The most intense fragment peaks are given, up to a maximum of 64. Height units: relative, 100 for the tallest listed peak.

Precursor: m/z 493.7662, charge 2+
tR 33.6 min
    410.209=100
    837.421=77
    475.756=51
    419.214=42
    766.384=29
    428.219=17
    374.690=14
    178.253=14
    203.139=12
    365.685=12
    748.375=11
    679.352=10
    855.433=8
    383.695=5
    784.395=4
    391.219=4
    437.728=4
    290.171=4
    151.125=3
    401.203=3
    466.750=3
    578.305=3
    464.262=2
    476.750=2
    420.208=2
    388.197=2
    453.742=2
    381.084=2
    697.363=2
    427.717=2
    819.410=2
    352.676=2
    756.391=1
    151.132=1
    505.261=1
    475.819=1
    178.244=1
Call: EPRVNTSAL, 99%
Mods: none
Bonds covered: 5 of 8
Organism: Homo sapiens
Precursor neutral mass: 985.518 Da
Peaks accounted for: 203.14 [y2]; 290.17 [y3]; 383.70 [b7-H2O²⁺]; 391.22 [y4]; 419.21 [b8-H2O²⁺]; 428.22 [b8²⁺]; 464.26 [b4-H2O]; 505.26 [y5]; 578.31 [b5-H2O]; 679.35 [b6-H2O]; 697.36 [b6]; 766.38 [b7-H2O]; 784.40 [b7]; 837.42 [b8-H2O]; 855.43 [b8]

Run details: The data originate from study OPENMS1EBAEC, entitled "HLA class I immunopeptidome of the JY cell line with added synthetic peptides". Sample from Homo sapiens. No protease step here; the peptides were measured undigested. Fragmentation was done with CID.